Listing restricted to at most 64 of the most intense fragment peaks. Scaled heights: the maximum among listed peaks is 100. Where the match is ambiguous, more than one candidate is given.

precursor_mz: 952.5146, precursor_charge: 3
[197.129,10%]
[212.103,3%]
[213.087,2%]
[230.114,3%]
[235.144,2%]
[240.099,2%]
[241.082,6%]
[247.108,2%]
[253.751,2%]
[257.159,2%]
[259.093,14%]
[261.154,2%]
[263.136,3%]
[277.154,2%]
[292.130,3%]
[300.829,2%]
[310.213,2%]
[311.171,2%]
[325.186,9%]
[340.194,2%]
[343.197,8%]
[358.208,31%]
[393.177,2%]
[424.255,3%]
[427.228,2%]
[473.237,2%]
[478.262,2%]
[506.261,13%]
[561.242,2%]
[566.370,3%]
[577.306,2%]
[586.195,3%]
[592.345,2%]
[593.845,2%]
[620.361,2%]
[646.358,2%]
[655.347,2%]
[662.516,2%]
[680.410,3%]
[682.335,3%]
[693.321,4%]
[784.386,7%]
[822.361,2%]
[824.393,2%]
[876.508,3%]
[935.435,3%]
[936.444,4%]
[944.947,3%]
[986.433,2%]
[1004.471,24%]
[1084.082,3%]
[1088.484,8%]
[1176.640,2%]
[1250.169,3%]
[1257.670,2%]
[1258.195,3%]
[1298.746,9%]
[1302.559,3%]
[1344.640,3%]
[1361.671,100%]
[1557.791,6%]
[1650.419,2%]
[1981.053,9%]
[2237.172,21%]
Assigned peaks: 197.129 [b2-18], 212.103 [internal NP], 213.087 [internal DP], 230.114 [internal TQ], 257.159 [internal AGK], 261.154 [y2], 277.154 [internal YI], 292.130 [internal QY], 310.213 [internal PVL], 311.171 [internal NPV], 325.186 [b3-18], 343.197 [b3], 358.208 [y3], 393.177 [internal TQY], 424.255 [internal PVLN], 427.228 [internal PSNK], 473.237 [y4], 478.262 [b9-17^2], 506.261 [b4], 693.321 [y6], 822.361 [y7], 935.435 [y8], 936.444 [y8 isotope], 1298.746 [b12], 1344.640 [y12-17], 1361.671 [y12], 1557.791 [y14], 1981.053 [y18], 2237.172 [y21]
Putative peptide: LTQYIAGKPVLNPVPSNKIEGYDPNK
Reliability: 90%
Other candidates: none
Chemical formula: C130H207N33O39
Precursor error: -0.3 ppm
Bond coverage: 12 of 25
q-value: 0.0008
Protein: Sodium/potassium-transporting ATPase subunit beta (NEMVEDRAFT_v1g237547, A7SVE8)
Position in protein: 82-107
Species: Nematostella vectensis
Observed mass: 2854.522 Da
Order taken from the database: L1-Q3, A6-K8, P9-N12, P13-V14, P15-K18, G21-Y22, N25-K26

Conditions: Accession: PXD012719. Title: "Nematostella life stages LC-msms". In terms of species, the sample is from Nematostella vectensis. Digestion: trypsin. Spectra were acquired on Q Exactive. Peaks come from MaxQuant's processed lists, in which most multiply charged fragments are given as 1+.